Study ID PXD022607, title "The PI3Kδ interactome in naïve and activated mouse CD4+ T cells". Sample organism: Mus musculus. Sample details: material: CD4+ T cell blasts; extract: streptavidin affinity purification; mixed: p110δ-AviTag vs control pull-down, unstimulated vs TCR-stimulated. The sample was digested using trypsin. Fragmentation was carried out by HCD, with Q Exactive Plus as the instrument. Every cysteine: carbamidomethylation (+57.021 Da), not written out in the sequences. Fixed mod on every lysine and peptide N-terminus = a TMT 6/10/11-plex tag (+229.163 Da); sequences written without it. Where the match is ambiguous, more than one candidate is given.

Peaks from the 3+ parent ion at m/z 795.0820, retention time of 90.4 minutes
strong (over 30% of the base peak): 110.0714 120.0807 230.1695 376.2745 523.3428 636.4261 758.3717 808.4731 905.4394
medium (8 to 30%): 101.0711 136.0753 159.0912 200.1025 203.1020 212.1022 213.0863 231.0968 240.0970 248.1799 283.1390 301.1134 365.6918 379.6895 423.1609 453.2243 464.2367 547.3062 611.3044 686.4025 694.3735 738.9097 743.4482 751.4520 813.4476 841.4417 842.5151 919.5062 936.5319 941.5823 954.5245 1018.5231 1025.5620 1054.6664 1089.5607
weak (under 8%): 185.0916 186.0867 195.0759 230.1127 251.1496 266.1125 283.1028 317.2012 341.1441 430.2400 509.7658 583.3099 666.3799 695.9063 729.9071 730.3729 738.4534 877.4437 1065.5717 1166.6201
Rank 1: SM(ox)FFFLAQTEQGDIFK
Confidence: very high
Modified residues: oxidation on M2
Chemical formula: C106[13C]8H169N21[15N]2O30S
Share of listed intensity explained: 71%
Backbone bonds with an ion: 15 of 15
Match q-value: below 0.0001
Ions assigned: 376.27: y(1), 523.34: y(2), 636.43: y(3), 751.45: y(4), 808.47: y(5), 936.53: y(6), 1065.57: y(7), 1166.62: y(8), 317.20: b(1), 464.24: b(2), 611.30: b(3), 758.37: b(4), 905.44: b(5), 1018.52: b(6), 1089.56: b(7), 919.51: y(6)-NH3, 547.31: b(3)-CH4SO, 694.37: b(4)-CH4SO, 841.44: b(5)-CH4SO, 954.52: b(6)-CH4SO, 1025.56: b(7)-CH4SO, 583.31: a(3), 730.37: a(4), 877.44: a(5), 186.09: int QG, 200.10: int AQ, 203.10: int TE-CO, 212.10: int QT-H2O, 213.09: int TE-H2O, 230.11: int QT, 231.10: int TE, 301.11: int QGD, 101.07: imm(Q), 120.08: imm(F), 230.17: tag ion